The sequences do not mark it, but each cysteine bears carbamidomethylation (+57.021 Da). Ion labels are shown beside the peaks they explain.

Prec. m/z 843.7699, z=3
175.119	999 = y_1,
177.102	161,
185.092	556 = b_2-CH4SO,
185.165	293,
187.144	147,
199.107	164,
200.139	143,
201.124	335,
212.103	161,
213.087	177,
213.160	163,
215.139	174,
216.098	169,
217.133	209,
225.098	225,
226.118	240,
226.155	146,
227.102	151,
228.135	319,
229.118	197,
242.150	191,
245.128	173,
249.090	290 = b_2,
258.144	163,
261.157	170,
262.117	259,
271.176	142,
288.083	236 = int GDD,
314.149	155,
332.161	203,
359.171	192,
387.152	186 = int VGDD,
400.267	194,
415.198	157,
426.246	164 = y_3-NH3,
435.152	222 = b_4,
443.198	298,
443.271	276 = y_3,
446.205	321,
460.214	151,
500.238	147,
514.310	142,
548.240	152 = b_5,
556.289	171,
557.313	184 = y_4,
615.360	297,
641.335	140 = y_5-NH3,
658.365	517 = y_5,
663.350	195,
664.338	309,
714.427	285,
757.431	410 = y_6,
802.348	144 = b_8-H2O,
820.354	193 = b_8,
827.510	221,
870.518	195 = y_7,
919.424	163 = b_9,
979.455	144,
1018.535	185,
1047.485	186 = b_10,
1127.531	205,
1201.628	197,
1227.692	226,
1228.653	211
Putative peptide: M[+15.9949]TGEIGTNVQIVGDDLLVTNPK[+43.0058]R - 90%
Modified residues: oxidation on M1 and carbamylation on K22
Molecular formula: C106H181N31O38S
Precursor mass error: -1.0 ppm
Matched intensity: 36%
Backbone bonds with an ion: 12 of 22
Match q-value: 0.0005
Measured neutral mass: 2528.288 Da
Residues whose order the peaks leave open: M1-T2, G3-E4, G6-N8, I11-L16, P21-K22

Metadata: Protease: trypsin. Fragmentation mode: HCD.